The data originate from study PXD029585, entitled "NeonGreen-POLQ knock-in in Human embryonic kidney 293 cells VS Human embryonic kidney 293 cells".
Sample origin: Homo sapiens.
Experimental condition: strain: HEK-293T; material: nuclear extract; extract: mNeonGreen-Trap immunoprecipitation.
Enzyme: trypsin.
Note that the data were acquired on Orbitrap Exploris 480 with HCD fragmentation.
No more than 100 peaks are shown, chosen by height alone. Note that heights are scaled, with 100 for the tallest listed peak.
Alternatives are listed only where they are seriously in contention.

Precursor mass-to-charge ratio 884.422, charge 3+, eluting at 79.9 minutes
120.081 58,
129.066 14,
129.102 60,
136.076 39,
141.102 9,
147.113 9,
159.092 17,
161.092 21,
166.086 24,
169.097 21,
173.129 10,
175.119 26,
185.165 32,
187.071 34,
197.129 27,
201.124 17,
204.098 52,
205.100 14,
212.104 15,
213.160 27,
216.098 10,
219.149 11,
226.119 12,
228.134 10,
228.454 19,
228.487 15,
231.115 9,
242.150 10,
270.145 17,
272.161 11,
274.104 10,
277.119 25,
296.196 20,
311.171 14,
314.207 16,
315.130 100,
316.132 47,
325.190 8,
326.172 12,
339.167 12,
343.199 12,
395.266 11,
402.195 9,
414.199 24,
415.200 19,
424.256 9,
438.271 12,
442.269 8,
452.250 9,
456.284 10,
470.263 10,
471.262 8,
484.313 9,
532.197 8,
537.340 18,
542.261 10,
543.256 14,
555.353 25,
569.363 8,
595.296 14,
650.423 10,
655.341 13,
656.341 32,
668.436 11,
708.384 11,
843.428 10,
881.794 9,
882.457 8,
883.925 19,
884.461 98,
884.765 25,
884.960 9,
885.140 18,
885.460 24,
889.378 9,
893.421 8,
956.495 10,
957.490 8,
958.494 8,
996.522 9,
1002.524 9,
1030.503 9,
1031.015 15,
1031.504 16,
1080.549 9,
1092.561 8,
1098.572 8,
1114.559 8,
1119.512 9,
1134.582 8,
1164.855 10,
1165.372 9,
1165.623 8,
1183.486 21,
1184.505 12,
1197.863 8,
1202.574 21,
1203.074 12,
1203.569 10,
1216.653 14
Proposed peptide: IVTVAAISQDSNPATPNVSTNM[+15.9949]EEF, probable
Elemental formula: C112H179N29O43S
Cleavages seen: 7 of 24
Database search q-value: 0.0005
Species: Homo sapiens
Neutral mass: 2650.244 Da
Order not fixed by the main ion series: I1-V2, V4-A5, S8-T15, P16-E24
Marked peaks: 166.086 is y_1, 1183.486 is y_10, 213.160 is b_2, 314.207 is b_3, 484.313 is b_5, 555.353 is b_6, 668.436 is b_7, 277.119 is y_2-H2O, 296.196 is b_3-H2O, 395.266 is b_4-H2O, 537.340 is b_6-H2O, 650.423 is b_7-H2O, 185.165 is a_2, 242.150 is int VAA, 270.145 is int PAT, 272.161 is int TVA, 311.171 is int PNV, 343.199 is int TVAA, 402.195 is int NVST, 120.081 is imm F